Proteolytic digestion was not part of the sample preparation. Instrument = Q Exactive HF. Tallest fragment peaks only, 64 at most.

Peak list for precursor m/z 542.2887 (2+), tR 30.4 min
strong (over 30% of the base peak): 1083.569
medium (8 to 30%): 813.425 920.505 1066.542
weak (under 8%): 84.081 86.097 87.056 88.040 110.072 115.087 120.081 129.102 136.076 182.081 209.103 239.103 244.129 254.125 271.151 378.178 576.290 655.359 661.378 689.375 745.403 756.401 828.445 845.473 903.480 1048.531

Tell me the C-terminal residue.
Tyrosine, written Y.

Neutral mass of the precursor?
In daltons, 1082.563, from (m/z − 1.00728) × 2.

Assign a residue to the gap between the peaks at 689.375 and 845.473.
Taking the difference yields 156.098, in agreement with arginine (R), residue mass 156.101.

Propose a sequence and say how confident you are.
NRGTFIRGY
Match probability: 99%

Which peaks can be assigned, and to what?
86.097 Imm-L/I
87.056 a1
120.081 Imm-F
136.076 Imm-Y
182.081 y1
239.103 y2
254.125 b2-17
271.151 b2
378.178 y3-17
576.290 b5
655.359 y5
661.378 a6
689.375 b6
756.401 y6
813.425 y7
828.445 b7-17
845.473 b7
1083.569 precursor

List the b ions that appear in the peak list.
b2, b5, b6 and b7.

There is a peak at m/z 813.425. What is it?
What appears at m/z 813.425 is y7, namely the last 7 residues (GTFIRGY), charge 1+.

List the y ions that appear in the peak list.
y1, y2, y5, y6 and y7.